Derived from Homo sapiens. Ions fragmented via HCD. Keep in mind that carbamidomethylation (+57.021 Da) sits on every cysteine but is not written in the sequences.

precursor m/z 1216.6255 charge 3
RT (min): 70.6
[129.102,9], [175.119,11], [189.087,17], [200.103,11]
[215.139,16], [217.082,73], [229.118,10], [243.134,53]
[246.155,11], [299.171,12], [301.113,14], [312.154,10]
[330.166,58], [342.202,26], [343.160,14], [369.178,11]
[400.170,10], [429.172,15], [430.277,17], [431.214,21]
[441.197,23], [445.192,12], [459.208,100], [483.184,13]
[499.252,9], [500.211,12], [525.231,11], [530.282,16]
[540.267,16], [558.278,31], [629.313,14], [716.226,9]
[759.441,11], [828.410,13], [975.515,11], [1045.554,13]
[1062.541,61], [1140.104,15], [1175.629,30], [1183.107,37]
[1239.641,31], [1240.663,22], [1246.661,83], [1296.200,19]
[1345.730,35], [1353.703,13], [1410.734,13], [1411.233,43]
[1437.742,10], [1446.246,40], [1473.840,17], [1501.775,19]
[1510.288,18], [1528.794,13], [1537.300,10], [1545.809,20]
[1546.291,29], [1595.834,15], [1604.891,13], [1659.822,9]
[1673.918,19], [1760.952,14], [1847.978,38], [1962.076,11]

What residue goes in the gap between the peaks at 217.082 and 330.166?
The separation is 113.084, consistent with leucine or isoleucine (L/I) at residue mass 113.084.

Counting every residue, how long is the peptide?
Residues: 35.

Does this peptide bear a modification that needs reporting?
No.

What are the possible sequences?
{"SEIEVAQANDIISSTEISSAEKVALSSETEVALAR": "firm, 99%"}

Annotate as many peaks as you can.
175.119 -> y1 | 189.087 -> a2 | 200.103 -> int. AQ | 215.139 -> int. EI-CO | 217.082 -> b2 | 229.118 -> int. EV | 243.134 -> int. EI | 246.155 -> y2 | 299.171 -> int. VAQ | 301.113 -> int. AND | 312.154 -> b3-H2O | 330.166 -> b3 | 342.202 -> int. IEV | 343.160 -> int. NDI | 429.172 -> int. QAND | 430.277 -> y4 | 431.214 -> a4 | 441.197 -> b4-H2O | 459.208 -> b4 | 530.282 -> a5 | 540.267 -> b5-H2O | 558.278 -> b5 | 629.313 -> b6 | 759.441 -> y7 | 828.410 -> b8 | 975.515 -> y9 | 1045.554 -> y20^2+ | 1062.541 -> y10 | 1175.629 -> y11 | 1183.107 -> y23^2+ | 1239.641 -> y24^2+ | 1246.661 -> y12 | 1296.200 -> y25^2+ | 1345.730 -> y13 | 1353.703 -> y26^2+ | 1410.734 -> y27^2+ | 1411.233 -> y27^2+ isotope | 1437.742 -> y28-NH3^2+ | 1446.246 -> y28^2+ | 1473.840 -> y14 | 1501.775 -> y29-NH3^2+ | 1510.288 -> y29^2+ | 1537.300 -> y30-NH3^2+ | 1545.809 -> y30^2+ | 1673.918 -> y16 | 1760.952 -> y17 | 1847.978 -> y18